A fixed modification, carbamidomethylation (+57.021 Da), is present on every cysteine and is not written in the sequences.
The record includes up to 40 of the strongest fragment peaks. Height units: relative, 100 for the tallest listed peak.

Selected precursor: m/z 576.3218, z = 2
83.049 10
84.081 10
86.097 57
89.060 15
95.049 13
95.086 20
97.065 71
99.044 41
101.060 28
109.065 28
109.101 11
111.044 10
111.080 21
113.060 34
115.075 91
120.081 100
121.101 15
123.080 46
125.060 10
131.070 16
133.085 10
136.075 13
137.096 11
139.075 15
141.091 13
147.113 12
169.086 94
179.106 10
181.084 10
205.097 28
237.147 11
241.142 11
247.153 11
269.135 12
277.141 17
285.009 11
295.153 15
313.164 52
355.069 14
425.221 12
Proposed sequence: none found

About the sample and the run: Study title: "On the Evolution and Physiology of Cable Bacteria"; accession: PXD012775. Sample: Candidatus Electronema. The sample: material: freshwater sediment enrichment lysate. Protein cleavage by trypsin. The instrument in this experiment was Q Exactive. Fragments with a clear isotope pattern were recalculated as singly charged ions.